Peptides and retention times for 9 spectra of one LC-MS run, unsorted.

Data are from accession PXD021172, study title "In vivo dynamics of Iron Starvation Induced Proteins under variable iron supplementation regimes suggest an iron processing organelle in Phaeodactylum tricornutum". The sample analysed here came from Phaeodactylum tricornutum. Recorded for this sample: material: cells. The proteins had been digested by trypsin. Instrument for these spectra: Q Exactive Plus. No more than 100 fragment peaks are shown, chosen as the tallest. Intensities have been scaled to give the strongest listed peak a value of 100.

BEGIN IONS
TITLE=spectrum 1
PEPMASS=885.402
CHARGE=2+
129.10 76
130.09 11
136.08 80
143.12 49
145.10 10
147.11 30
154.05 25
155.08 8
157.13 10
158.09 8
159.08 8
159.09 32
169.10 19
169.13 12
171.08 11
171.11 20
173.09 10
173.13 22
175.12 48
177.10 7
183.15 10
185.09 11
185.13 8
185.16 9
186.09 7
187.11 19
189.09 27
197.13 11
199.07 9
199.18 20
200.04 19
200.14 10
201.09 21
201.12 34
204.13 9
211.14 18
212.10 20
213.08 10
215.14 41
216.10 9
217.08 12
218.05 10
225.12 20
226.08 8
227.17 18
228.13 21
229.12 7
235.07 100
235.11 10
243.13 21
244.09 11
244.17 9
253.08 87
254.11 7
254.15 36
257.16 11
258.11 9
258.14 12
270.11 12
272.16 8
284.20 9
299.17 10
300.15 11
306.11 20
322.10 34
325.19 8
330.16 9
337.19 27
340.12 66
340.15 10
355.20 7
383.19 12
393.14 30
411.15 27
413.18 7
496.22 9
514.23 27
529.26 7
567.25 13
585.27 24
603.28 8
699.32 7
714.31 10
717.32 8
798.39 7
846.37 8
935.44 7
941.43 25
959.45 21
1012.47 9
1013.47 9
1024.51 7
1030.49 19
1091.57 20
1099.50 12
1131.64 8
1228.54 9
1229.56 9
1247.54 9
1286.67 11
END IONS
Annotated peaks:
253.08 → y2 +M[Oxidation]S
340.12 → y3 +S
411.15 → y4 +A
243.13 → b2 +EL
300.15 → b3 +G
603.28 → b6 +MTA
846.37 → b8 +EN
959.45 → b9 +L
1030.49 → b10 +A
189.09 → y2-CH4SO
235.07 → y2-H2O
322.10 → y3-H2O
393.14 → y4-H2O
225.12 → b2-H2O
413.18 → b4-H2O
514.23 → b5-H2O
585.27 → b6-H2O
714.31 → b7-H2O
941.43 → b9-H2O
1012.47 → b10-H2O
1099.50 → b11-H2O
1228.54 → b12-H2O
215.14 → a2
272.16 → a3
299.17 → int(NLA)
306.11 → int(ASM[Oxidation])
330.16 → int(SEI)
1013.47 → b10-H2O+i
Peptide candidates:
  ELGMTAENLASEIASM[Oxidation]S - 99%
Elution time: 75.3 minutes

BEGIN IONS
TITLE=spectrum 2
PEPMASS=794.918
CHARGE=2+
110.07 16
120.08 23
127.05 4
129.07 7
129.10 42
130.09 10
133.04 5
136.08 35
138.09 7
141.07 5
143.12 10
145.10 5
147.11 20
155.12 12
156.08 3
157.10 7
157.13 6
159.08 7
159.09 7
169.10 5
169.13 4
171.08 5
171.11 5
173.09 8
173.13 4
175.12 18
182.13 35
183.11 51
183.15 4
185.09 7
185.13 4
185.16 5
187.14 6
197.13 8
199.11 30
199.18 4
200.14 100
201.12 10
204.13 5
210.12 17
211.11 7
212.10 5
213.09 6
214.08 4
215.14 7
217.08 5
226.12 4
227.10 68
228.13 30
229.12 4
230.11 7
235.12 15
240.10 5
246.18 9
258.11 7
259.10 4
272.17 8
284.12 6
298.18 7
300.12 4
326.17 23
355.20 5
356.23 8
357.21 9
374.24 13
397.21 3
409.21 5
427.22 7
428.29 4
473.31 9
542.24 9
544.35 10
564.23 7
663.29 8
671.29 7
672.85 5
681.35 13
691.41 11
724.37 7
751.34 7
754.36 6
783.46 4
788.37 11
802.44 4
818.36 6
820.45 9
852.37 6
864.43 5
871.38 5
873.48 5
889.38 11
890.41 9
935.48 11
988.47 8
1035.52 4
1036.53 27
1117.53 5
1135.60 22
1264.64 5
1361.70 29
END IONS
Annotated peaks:
147.11 → y1 +K
246.18 → y2 +V
374.24 → y3 +Q
473.31 → y4 +V
544.35 → y5 +A
691.41 → y6 +F
820.45 → y7 +E
935.48 → y8 +D
1036.53 → y9 +T
1135.60 → y10 +V
1264.64 → y11 +E
1361.70 → y12 +P
681.35 → y12^2
228.13 → b2 +QV
129.10 → y1-H2O
130.09 → y1-NH3
356.23 → y3-H2O
357.21 → y3-NH3
802.44 → y7-H2O
210.12 → b2-H2O
211.11 → b2-NH3
200.14 → a2
326.17 → int(VPE)
427.22 → int(PEVT)
542.24 → int(PEVTD)
671.29 → int(PEVTDE)
120.08 → F immonium
Peptide candidates:
  QVPEVTDEFAVQVK - 99%
Elution time: 51.0 minutes

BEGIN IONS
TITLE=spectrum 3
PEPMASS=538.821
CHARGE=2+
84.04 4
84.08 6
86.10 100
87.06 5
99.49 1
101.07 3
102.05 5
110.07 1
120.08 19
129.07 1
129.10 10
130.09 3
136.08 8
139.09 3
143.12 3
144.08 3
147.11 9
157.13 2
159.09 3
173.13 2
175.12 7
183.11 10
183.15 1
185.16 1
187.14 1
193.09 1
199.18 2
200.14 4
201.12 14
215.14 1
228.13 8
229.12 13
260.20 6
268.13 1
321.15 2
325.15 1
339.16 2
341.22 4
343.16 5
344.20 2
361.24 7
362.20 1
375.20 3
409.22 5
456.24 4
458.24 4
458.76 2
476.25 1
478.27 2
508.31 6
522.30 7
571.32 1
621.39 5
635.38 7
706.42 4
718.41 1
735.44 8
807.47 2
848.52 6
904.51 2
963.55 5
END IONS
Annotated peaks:
147.11 → y1 +K
260.20 → y2 +I
361.24 → y3 +T
508.31 → y4 +F
621.39 → y5 +L
735.44 → y6 +N
848.52 → y7 +I
963.55 → y8 +D
229.12 → b2 +LD
456.24 → b4 +IN
129.10 → y1-H2O
130.09 → y1-NH3
718.41 → y6-NH3
201.12 → a2
187.14 → int(TI-CO)
200.14 → int(IN-CO)
215.14 → int(TI)
228.13 → int(IN)
341.22 → int(INL)
343.16 → int(DIN)
344.20 → int(LFT-H2O)
362.20 → int(LFT)
375.20 → int(NLF)
476.25 → int(NLFT)
84.08 → K-NH3 immonium
86.10 → L/I immonium
87.06 → N immonium
120.08 → F immonium
Peptide candidates:
  LDINLFTIK - 99%
Elution time: 66.4 minutes

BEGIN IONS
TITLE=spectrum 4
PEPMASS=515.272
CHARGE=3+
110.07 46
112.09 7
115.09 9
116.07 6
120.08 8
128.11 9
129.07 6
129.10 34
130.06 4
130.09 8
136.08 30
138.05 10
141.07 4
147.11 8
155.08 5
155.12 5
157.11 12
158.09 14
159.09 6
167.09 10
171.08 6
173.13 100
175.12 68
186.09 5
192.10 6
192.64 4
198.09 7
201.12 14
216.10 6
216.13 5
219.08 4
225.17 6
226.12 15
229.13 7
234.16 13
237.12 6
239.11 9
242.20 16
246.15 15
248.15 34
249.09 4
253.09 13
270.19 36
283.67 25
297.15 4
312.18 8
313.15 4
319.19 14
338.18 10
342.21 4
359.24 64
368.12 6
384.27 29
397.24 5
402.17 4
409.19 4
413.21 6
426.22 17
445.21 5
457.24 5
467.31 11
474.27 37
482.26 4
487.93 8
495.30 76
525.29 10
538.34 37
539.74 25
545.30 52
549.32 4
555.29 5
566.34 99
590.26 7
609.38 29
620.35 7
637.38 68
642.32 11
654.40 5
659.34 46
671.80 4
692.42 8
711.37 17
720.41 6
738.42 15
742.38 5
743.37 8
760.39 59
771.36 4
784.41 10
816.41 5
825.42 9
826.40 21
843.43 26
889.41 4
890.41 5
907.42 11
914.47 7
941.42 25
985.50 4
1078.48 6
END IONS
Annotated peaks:
175.12 → y1 +R
246.15 → y2 +A
359.24 → y3 +L
474.27 → y4 +D
545.30 → y5 +A
659.34 → y6 +N
760.39 → y7 +T
907.42 → y8 +M[Oxidation]
270.19 → b2 +RI
495.30 → b4 +PQ
248.15 → b4^2
566.34 → b5 +A
283.67 → b5^2
637.38 → b6 +A
319.19 → b6^2
784.41 → b7 +M[Oxidation]
157.11 → y1-H2O
158.09 → y1-NH3
229.13 → y2-NH3
342.21 → y3-NH3
457.24 → y4-NH3
642.32 → y6-NH3
742.38 → y7-H2O
743.37 → y7-NH3
843.43 → y8-CH4SO
889.41 → y8-H2O
445.21 → y8-H2O^2
914.47 → y9-CH4SO
985.50 → y10-CH4SO
549.32 → b5-NH3
620.35 → b6-NH3
720.41 → b7-CH4SO
242.20 → a2
467.31 → a4
538.34 → a5
609.38 → a6
186.09 → int(NA)
198.09 → int(TN-H2O)
216.10 → int(TN)
219.08 → int(AM[Oxidation])
226.12 → int(PQ)
249.09 → int(M[Oxidation]T)
297.15 → int(PQA)
112.09 → R-NH3 immonium
Peptide candidates:
  RIPQAAM[Oxidation]TNADLAR - 99%
Elution time: 20.3 minutes

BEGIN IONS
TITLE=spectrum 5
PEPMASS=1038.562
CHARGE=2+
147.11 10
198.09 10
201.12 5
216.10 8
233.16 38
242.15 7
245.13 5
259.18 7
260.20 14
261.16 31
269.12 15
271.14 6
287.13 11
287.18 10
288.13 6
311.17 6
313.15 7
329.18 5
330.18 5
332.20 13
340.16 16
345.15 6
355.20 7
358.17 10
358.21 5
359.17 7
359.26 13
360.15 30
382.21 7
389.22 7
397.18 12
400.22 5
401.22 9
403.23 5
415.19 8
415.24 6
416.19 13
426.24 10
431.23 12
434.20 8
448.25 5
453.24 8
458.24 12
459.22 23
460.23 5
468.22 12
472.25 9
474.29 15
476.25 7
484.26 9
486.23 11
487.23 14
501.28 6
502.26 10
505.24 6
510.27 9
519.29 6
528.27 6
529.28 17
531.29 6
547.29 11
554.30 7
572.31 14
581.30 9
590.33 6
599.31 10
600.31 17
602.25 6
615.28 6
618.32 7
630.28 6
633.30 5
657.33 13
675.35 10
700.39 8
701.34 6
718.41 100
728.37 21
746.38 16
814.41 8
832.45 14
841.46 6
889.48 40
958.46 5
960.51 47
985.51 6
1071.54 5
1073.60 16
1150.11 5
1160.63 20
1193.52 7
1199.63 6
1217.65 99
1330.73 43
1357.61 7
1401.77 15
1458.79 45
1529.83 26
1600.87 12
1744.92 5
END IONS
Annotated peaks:
147.11 → y1 +K
260.20 → y2 +L
359.26 → y3 +V
474.29 → y4 +D
718.41 → y6 +PF
832.45 → y7 +N
889.48 → y8 +G
960.51 → y9 +A
1073.60 → y10 +I
1160.63 → y11 +S
1217.65 → y12 +G
1330.73 → y13 +I
1401.77 → y14 +A
1458.79 → y15 +G
1529.83 → y16 +A
1600.87 → y17 +A
1744.92 → y19 +GS
261.16 → b2 +FL
332.20 → b3 +A
389.22 → b4 +G
476.25 → b5 +S
547.29 → b6 +A
618.32 → b7 +A
675.35 → b8 +G
746.38 → b9 +A
700.39 → y6-H2O
572.31 → y11-NH3^2
1199.63 → y12-H2O
458.24 → b5-H2O
529.28 → b6-H2O
600.31 → b7-H2O
657.33 → b8-H2O
728.37 → b9-H2O
985.51 → b12-H2O
233.16 → a2
448.25 → a5
519.29 → a6
590.33 → a7
198.09 → int(AGS-H2O)
201.12 → int(SI)
216.10 → int(AGS)
242.15 → int(LAG)
245.13 → int(PF)
269.12 → int(GNP)
271.14 → int(AAGA)
287.13 → int(AGSA)
329.18 → int(LAGS)
340.16 → int(AGNP)
359.17 → int(NPF)
360.15 → int(PFD)
416.19 → int(GNPF)
459.22 → int(PFDV)
Peptide candidates:
  FLAGSAAGAIGSIAGNPFDVLK - 99%
Elution time: 77.9 minutes

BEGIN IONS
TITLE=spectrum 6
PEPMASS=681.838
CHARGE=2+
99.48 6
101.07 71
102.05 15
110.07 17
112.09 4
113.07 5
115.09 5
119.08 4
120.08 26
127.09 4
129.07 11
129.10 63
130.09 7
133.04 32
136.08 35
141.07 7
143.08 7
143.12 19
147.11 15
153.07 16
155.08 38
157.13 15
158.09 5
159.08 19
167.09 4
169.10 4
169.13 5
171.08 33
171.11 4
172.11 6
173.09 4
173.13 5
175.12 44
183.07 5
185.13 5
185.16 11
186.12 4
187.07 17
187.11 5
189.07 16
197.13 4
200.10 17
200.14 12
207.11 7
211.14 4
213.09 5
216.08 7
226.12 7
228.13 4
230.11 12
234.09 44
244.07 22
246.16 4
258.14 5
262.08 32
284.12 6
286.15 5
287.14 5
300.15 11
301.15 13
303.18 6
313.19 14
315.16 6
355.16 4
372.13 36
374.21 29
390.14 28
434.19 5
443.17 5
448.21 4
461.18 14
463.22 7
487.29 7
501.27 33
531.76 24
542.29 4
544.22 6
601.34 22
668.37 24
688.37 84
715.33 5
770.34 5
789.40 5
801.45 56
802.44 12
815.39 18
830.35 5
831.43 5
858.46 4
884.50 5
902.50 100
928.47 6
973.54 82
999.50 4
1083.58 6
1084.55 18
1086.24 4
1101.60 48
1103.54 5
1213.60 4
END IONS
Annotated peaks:
175.12 → y1 +R
303.18 → y2 +Q
374.21 → y3 +A
487.29 → y4 +I
601.34 → y5 +N
688.37 → y6 +S
801.45 → y7 +I
902.50 → y8 +T
973.54 → y9 +A
1101.60 → y10 +Q
262.08 → b2 +C[Carbamidomethyl]T
390.14 → b3 +Q
461.18 → b4 +A
158.09 → y1-NH3
286.15 → y2-NH3
884.50 → y8-H2O
1083.58 → y10-H2O
542.29 → y10-H2O^2
244.07 → b2-H2O
372.13 → b3-H2O
443.17 → b4-H2O
544.22 → b5-H2O
133.04 → a1
234.09 → a2
155.08 → int(AT-H2O)
157.13 → int(IA-CO)
172.11 → int(QA-CO)
173.09 → int(AT)
185.13 → int(IA)
200.10 → int(QA)
200.14 → int(NI-CO)
228.13 → int(NI)
230.11 → int(TQ)
301.15 → int(TQA)
313.19 → int(IAQ)
315.16 → int(ISN)
101.07 → Q immonium
112.09 → R-NH3 immonium
Peptide candidates:
  C[Carbamidomethyl]TQATISNIAQR - 90%
Elution time: 26.3 minutes

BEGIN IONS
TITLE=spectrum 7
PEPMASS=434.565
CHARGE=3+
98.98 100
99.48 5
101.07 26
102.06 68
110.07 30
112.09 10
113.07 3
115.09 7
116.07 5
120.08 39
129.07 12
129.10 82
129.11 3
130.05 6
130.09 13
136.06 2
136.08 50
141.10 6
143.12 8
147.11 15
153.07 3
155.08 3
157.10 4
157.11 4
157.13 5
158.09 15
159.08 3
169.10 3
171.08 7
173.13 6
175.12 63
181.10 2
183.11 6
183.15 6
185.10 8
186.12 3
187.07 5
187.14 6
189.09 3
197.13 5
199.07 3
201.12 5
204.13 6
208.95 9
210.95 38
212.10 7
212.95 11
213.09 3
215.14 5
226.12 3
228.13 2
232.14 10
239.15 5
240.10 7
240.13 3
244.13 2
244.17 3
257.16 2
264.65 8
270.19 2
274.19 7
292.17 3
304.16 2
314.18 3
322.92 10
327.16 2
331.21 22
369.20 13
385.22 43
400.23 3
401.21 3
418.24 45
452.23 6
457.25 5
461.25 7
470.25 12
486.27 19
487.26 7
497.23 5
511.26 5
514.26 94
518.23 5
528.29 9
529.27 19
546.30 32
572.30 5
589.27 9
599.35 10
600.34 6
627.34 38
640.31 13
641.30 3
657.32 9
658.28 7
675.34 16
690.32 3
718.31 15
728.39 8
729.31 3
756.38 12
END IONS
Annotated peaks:
175.12 → y1 +R
274.19 → y2 +V
331.21 → y3 +G
418.24 → y4 +S
546.30 → y5 +Q
675.34 → y6 +E
270.19 → b2 +RI
385.22 → b3 +D
514.26 → b4 +E
627.34 → b5 +L
756.38 → b6 +E
157.11 → y1-H2O
158.09 → y1-NH3
257.16 → y2-NH3
400.23 → y4-H2O
401.21 → y4-NH3
528.29 → y5-H2O
529.27 → y5-NH3
264.65 → y5-H2O^2
497.23 → b4-NH3
129.11 → a1
486.27 → a4
599.35 → a5
728.39 → a6
226.12 → int(SGV-H2O)
244.13 → int(SGV)
101.07 → Q immonium
102.06 → E immonium
112.09 → R-NH3 immonium
Peptide candidates:
  RIDELEQSGVR - 99%
Elution time: 21.6 minutes

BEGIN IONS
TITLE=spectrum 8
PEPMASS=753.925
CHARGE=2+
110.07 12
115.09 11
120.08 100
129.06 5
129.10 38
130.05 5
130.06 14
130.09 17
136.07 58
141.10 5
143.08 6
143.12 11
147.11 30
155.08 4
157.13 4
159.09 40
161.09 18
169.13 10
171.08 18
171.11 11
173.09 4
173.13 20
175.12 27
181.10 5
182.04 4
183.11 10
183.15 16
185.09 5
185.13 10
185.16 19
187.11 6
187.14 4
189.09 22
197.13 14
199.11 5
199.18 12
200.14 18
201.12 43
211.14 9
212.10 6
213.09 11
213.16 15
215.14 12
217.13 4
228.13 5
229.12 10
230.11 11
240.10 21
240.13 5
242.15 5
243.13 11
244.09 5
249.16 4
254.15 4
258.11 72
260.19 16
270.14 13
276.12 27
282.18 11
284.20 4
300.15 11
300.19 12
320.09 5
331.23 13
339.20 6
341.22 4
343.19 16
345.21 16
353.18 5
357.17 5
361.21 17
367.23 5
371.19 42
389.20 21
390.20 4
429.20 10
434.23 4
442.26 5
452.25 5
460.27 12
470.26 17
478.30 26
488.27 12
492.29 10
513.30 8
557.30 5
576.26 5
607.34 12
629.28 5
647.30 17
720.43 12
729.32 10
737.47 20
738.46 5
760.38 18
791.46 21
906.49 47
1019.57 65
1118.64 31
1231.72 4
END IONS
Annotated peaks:
147.11 → y1 +K
260.19 → y2 +L
331.23 → y3 +A
478.30 → y4 +F
607.34 → y5 +E
720.43 → y6 +L
791.46 → y7 +A
906.49 → y8 +D
1019.57 → y9 +I
1118.64 → y10 +V
1231.72 → y11 +L
189.09 → b2 +TS
276.12 → b3 +S
389.20 → b4 +L
488.27 → b5 +V
129.10 → y1-H2O
130.09 → y1-NH3
171.08 → b2-H2O
258.11 → b3-H2O
371.19 → b4-H2O
470.26 → b5-H2O
161.09 → a2
361.21 → a4
460.27 → a5
157.13 → int(AL-CO)
173.13 → int(SL-CO)
183.11 → int(SL-H2O)
185.13 → int(AL)
185.16 → int(LV-CO)
201.12 → int(SL)
213.16 → int(LV)
215.14 → int(LE-CO)
229.12 → int(ID)
243.13 → int(LE)
282.18 → int(SLV-H2O)
300.15 → int(IDA)
300.19 → int(SLV)
390.20 → int(LEF)
429.20 → int(DALE)
120.08 → F immonium
Peptide candidates:
  TSSLVIDALEFALK - 99%
Elution time: 85.4 minutes

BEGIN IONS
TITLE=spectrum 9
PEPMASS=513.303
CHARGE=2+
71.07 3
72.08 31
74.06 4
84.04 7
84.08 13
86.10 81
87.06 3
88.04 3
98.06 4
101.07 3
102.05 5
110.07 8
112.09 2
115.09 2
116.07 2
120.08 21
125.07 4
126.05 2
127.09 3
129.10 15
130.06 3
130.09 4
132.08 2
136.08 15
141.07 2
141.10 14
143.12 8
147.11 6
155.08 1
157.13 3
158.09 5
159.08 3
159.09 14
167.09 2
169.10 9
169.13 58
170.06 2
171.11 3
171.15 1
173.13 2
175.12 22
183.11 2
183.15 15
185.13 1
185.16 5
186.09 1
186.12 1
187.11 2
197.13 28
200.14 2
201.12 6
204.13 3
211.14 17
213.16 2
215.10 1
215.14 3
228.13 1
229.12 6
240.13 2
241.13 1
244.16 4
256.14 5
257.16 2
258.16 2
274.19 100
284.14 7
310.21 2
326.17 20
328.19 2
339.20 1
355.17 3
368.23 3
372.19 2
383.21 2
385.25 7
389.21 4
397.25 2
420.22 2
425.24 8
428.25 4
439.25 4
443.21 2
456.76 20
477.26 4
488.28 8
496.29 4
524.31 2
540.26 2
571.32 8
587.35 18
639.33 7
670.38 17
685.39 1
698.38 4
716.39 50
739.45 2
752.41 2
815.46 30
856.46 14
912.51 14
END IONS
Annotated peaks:
175.12 → y1 +R
274.19 → y2 +V
389.21 → y3 +D
488.28 → y4 +V
587.35 → y5 +V
716.39 → y6 +E
815.46 → y7 +V
912.51 → y8 +P
456.76 → y8^2
211.14 → b2 +IP
310.21 → b3 +V
439.25 → b4 +E
752.41 → b7 +VVD
158.09 → y1-NH3
257.16 → y2-NH3
372.19 → y3-NH3
698.38 → y6-H2O
183.15 → a2
169.13 → int(PV-CO)
187.11 → int(VD-CO)
197.13 → int(PV)
201.12 → int(VE-CO)
215.10 → int(VD)
229.12 → int(VE)
326.17 → int(PVE)
328.19 → int(VEV)
425.24 → int(PVEV)
443.21 → int(EVVD)
524.31 → int(PVEVV)
639.33 → int(PVEVVD)
72.08 → V immonium
84.04 → E-H2O immonium
86.10 → L/I immonium
88.04 → D immonium
102.05 → E immonium
112.09 → R-NH3 immonium
Peptide candidates:
  IPVEVVDVR - 99%
Elution time: 40.9 minutes